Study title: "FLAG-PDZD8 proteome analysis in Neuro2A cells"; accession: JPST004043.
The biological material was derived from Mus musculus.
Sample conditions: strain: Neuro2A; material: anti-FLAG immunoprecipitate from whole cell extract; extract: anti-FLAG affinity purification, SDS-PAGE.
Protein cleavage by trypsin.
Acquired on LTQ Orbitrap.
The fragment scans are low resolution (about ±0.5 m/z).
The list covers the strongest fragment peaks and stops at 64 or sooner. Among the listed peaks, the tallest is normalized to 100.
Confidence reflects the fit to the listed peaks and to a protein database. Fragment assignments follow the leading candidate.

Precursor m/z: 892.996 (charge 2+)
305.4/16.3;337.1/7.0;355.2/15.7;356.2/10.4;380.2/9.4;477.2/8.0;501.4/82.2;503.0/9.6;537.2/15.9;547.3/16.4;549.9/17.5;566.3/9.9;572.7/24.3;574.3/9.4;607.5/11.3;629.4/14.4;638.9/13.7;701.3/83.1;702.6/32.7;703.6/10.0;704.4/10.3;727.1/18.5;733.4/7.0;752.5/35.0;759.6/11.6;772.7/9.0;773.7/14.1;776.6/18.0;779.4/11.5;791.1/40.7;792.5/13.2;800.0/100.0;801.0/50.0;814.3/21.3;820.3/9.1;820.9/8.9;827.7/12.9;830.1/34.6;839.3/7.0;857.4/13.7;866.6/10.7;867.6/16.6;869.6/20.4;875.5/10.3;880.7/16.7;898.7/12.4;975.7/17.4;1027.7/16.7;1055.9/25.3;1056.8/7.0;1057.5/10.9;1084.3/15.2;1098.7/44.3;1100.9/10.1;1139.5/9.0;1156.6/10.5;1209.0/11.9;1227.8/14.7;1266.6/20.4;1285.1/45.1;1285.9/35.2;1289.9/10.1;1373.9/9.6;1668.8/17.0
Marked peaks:
- 305.4: y3+
- 501.4: y5+
- 898.7: y9+
- 800.0: y15++
- 759.6: b7+
- 1055.9: b10+
- 1156.6: b11+
- 1285.1: b12+
- 820.3: b16++
- 880.7: y9-H2O+
- 1209.0: y12-H2O+
- 791.1: y15-H2O++
- 869.6: b8-H2O+
- 629.4: b6-NH3+ or y6+
- 1056.8: b10+ isotope
- 1285.9: b12+ isotope
Candidates:
1. ADSRESLKPATKPVASK - 0.99
Modified residues: none; Calculated mass: 1783.9792 Da; Cleavages seen: 8 of 16; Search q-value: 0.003; Order not fixed by the main ion series: A1-D2, S3-L7, P9-A10, P13-V14, A15-S16